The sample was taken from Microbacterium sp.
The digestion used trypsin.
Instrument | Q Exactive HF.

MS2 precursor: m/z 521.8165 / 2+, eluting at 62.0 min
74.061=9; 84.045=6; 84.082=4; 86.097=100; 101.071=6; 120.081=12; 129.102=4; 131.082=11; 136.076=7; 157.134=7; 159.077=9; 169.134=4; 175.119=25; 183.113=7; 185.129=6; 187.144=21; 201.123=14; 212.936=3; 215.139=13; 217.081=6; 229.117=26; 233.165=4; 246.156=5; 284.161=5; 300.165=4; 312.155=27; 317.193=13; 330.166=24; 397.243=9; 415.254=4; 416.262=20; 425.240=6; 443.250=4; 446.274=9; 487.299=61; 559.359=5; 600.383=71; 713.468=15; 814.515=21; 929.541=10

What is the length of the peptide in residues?
It contains 10 residues.

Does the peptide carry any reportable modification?
Nope.

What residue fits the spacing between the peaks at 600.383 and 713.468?
The distance between the peaks is 113.085, which fits the residue mass of leucine or isoleucine (L/I), 113.084.

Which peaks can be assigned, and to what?
74.061 imm T, 86.097 imm L/I, 157.134 internal-LA-CO, 175.119 y1+, 185.129 internal-LA, 187.144 internal-TL-CO, 201.123 a2+, 215.139 internal-TL, 217.081 internal-DT, 229.117 b2+, 246.156 y2+, 300.165 y3-NH3+, 312.155 b3-H2O+, 317.193 y3+, 330.166 b3+, 415.254 a4+, 416.262 y4+, 425.240 b4-H2O+, 443.250 b4+, 487.299 y5+, 600.383 y6+, 713.468 y7+, 814.515 y8+, 929.541 y9+

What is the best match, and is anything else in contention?
LDTLLAVAAR
ID confidence: very high
Competing matches: -

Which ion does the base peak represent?
The ion imm L/I accounts for m/z 86.097: the immonium ion of leucine or isoleucine.

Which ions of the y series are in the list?
y1, y2, y3, y4, y5, y6, y7, y8 and y9.

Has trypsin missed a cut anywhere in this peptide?
There are none.

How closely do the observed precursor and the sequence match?
The error is +0.2 ppm relative to the theoretical m/z of 521.8164.